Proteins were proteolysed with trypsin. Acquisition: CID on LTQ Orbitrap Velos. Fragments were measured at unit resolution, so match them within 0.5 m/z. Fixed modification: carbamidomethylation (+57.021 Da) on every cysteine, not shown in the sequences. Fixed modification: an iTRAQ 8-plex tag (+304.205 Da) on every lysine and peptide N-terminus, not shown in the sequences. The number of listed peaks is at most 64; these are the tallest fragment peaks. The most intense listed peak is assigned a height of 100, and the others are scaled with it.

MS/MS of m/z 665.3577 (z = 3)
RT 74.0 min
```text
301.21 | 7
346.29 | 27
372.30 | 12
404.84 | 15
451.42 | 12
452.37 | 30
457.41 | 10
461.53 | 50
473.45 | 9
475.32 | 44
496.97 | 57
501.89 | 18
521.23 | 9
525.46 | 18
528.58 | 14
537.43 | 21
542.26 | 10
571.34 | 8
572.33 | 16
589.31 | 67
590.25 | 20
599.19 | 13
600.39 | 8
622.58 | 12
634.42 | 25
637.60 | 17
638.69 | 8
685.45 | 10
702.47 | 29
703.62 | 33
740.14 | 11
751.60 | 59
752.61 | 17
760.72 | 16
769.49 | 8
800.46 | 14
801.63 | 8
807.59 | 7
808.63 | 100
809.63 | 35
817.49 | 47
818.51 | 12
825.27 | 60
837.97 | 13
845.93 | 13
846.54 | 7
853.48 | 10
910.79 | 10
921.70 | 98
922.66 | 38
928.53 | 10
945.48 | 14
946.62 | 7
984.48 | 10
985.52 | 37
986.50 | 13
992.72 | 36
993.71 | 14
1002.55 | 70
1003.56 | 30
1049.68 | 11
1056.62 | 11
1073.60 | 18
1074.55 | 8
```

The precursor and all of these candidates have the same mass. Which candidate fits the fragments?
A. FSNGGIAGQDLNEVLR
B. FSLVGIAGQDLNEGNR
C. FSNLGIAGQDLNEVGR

The answer is FSLVGIAGQDLNEGNR, option B. Count of matched b and y ions: 3 for A, 18 for B and 1 for C.

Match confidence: 0.99
Ions assigned:
y3 346.29
b1 452.37
y8^2 473.45
y4 475.32
y9^2 501.89
b8^2 525.46
y10^2 537.43
y5-H2O 571.34
y5-NH3 572.33
y5 589.31
y5+i 590.25
y12^2 622.58
y6-NH3 685.45
y6 702.47
b11^2 703.62
b4 751.60
b4+i 752.61
b12^2 760.72
y7-NH3 800.46
y7-NH3+i 801.63
b5 808.63
b5+i 809.63
y7 817.49
y7+i 818.51
b13^2 825.27
b14^2 853.48
b15^2 910.79
b6 921.70
b6+i 922.66
y8-NH3 928.53
y8 945.48
y8+i 946.62
b7 992.72
b7+i 993.71
y9 1002.55
y9+i 1003.56
b8 1049.68
y10-NH3 1056.62
y10 1073.60
y10+i 1074.55